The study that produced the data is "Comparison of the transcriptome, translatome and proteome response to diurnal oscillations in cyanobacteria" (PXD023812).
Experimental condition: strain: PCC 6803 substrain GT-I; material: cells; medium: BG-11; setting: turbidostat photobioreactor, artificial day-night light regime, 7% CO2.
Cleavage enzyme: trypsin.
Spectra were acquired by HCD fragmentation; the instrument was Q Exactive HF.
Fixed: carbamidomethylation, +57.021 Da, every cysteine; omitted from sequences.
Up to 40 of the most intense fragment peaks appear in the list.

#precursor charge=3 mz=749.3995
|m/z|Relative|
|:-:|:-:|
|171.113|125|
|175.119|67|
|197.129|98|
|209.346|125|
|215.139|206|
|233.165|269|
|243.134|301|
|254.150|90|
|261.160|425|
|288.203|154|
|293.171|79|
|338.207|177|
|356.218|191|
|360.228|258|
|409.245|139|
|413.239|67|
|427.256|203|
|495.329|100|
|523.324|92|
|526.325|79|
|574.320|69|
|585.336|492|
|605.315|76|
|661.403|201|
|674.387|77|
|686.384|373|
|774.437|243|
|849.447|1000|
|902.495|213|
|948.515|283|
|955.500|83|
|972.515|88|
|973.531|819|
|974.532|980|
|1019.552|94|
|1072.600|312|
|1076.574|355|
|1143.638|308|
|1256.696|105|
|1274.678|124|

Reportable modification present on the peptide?
No, none to report.

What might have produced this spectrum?
LFVLNSPSNPTGAVYTPAEIR
Match confidence: 99%

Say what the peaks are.
175.119 y1, 288.203 y2, 585.336 y5, 293.171 y5++, 686.384 y6, 849.447 y7, 948.515 y8, 1019.552 y9, 1076.574 y10, 1274.678 y12, 261.160 b2, 360.228 b3, 674.387 b6, 972.515 b9, 233.165 a2, 171.113 int(AV)
Further peaks fit a co-eluting peptide: ELLAVAQSLQEAVK (2+), giving 243.134 b2, 356.218 b3, 427.256 b4, 526.325 b5, 574.320 y5, 774.437 y7, 902.495 y8, 973.531 y9, 1072.600 y10, 1143.638 y11